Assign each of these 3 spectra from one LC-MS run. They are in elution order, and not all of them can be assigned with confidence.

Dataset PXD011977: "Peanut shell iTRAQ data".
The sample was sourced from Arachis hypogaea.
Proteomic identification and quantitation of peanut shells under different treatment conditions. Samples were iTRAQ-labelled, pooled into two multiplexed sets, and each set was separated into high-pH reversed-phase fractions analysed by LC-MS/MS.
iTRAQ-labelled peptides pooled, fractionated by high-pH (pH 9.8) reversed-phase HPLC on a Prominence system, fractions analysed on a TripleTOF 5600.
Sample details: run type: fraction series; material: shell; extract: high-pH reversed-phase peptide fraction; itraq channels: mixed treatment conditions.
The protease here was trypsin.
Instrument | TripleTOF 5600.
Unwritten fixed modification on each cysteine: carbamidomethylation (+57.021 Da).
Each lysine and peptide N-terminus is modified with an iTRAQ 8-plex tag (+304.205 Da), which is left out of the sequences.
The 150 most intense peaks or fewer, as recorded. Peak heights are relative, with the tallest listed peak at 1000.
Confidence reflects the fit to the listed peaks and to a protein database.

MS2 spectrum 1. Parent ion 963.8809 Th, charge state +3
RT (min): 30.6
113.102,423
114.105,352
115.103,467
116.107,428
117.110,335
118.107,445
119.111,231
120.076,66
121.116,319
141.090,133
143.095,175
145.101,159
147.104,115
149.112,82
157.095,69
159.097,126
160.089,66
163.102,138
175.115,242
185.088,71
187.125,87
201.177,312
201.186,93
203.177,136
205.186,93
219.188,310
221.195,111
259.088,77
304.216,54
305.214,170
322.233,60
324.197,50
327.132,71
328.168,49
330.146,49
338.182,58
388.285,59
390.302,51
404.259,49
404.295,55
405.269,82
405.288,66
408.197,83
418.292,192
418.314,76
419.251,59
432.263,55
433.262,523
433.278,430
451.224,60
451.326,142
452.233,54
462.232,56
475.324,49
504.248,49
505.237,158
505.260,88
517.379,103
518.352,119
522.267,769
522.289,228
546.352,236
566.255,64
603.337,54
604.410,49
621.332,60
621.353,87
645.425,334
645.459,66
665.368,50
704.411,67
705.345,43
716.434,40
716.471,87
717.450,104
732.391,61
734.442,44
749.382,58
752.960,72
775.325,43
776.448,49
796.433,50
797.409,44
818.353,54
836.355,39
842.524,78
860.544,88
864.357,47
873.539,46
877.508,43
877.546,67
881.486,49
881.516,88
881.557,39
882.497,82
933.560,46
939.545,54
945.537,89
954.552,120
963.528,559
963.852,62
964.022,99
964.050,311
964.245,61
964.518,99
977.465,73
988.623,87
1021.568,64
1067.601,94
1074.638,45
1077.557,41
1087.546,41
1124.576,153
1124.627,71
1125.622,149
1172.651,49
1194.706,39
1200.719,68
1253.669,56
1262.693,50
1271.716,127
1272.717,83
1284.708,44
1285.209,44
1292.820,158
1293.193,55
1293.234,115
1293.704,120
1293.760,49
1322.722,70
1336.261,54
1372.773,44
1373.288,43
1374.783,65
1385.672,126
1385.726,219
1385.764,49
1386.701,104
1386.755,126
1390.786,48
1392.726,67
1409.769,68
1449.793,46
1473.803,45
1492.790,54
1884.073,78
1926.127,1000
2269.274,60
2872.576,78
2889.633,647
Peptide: QLVASGKPDNFGGEFLVPSYR (0.99)
Precursor mass error: +19.5 ppm
Neutral mass: 2888.621 Da
Interpreted peaks:
  113.102 reporter ion
  114.105 reporter ion
  115.103 reporter ion
  116.107 reporter ion
  117.110 reporter ion
  118.107 reporter ion
  119.111 reporter ion
  121.116 reporter ion
  305.214 tag ion
  327.132 internal PDN
  338.182 y2
  405.269 a1
  408.197 y3-NH3
  433.278 b1
  504.248 y4-H2O
  505.237 y4-NH3
  518.352 a2
  522.267 y4
  546.352 b2
  603.337 y5-H2O
  621.332 y5
  645.425 b3
  716.471 b4
  752.960 b9++
  881.486 y7
  1087.546 y17++
  1124.576 y10
  1292.820 b7
  1385.672 y12
  2269.274 b16

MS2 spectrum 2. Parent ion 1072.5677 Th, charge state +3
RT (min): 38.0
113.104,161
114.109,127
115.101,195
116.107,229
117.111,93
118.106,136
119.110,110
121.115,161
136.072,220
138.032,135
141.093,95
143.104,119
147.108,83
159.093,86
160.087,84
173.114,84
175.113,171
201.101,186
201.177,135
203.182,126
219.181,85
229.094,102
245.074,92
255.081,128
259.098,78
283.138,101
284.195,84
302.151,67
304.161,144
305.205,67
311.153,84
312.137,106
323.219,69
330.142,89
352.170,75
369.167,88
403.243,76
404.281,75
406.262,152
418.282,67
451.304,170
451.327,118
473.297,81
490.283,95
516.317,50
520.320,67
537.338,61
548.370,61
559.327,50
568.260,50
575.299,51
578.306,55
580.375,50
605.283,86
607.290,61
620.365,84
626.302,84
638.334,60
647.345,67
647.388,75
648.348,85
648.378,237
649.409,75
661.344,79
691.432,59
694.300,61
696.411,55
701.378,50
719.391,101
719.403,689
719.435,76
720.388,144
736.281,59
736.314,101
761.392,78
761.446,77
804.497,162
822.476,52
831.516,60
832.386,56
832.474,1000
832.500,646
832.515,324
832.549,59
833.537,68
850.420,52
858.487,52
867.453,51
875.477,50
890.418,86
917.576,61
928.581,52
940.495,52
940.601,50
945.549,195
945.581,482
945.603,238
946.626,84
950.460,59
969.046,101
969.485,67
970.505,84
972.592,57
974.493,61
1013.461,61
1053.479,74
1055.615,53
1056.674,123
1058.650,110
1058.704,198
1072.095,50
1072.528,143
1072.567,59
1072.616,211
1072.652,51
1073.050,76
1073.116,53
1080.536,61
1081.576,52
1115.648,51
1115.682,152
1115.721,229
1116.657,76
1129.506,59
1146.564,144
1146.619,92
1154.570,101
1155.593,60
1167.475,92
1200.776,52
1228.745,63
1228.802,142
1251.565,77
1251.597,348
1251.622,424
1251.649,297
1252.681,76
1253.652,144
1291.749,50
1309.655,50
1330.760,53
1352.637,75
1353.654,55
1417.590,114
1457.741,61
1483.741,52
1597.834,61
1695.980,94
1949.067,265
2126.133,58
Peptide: TNQALIIGIYDELM(+15.99)TPGQCNM(+15.99)IVER (0.65); TNQALIIGIYDELM(+15.99)TP(+15.99)GQCNMIVER (0.25)
The fragments leave the site open.
Neutral mass: 3214.681 Da
Interpreted peaks, assuming the first:
  113.104 reporter ion
  114.109 reporter ion
  115.101 reporter ion
  116.107 reporter ion
  117.111 reporter ion
  118.106 reporter ion
  119.110 reporter ion
  121.115 reporter ion
  284.195 internal IIG
  304.161 y2
  406.262 b1
  516.317 y4
  620.365 a3
  701.378 b4-H2O
  719.403 b4
  832.474 b5
  917.576 a6
  945.581 b6
  1058.650 b7
  1115.682 b8
  1228.745 b9

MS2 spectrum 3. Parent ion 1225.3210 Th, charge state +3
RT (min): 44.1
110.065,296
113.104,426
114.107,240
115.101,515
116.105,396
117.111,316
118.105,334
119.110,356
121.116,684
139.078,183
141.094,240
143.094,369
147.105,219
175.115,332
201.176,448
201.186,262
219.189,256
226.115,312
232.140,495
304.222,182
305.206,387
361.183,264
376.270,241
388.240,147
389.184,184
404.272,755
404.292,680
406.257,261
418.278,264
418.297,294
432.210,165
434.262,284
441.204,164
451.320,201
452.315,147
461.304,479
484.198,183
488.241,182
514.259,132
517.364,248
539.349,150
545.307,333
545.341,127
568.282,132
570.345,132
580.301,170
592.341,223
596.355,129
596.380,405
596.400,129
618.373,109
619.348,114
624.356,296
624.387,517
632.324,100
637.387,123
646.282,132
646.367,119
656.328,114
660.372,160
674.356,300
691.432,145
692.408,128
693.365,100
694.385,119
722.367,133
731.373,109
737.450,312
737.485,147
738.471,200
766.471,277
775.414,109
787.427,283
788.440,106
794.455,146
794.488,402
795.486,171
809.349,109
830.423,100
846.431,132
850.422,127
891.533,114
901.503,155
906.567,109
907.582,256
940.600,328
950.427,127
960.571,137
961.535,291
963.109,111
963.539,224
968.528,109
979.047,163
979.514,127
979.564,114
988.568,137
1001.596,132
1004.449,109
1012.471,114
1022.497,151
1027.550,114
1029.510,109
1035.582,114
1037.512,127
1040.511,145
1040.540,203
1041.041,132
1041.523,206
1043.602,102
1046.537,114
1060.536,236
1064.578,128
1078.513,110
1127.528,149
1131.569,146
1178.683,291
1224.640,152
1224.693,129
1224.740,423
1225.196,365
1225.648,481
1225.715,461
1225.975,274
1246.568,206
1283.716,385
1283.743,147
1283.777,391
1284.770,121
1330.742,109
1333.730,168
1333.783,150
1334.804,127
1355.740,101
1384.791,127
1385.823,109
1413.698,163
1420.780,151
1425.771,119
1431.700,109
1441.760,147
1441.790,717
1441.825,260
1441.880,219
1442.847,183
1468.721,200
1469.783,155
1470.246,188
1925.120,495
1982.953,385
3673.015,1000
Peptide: VGYIGPATDFNYDHQHLGTGPQTLLEIAEGR (0.90)
Precursor mass error: +25.4 ppm
Protein match: NADH dehydrogenase [ubiquinone] iron-sulfur protein 1, mitochondrial (Ahy_A03g011295, A0A445DQB8)
Location: 467-497
Neutral mass: 3672.941 Da
Interpreted peaks:
  113.104 reporter ion
  114.107 reporter ion
  115.101 reporter ion
  116.105 reporter ion
  117.111 reporter ion
  118.105 reporter ion
  119.110 reporter ion
  121.116 reporter ion
  232.140 y2
  361.183 y3
  461.304 b2
  545.307 y5
  596.380 a3
  624.356 b3
  656.328 y6-H2O
  674.356 y6
  737.450 b4
  787.427 y7
  891.533 b6
  1283.716 y12
  1431.700 y26-H2O++
  1441.760 y14
  1982.953 b15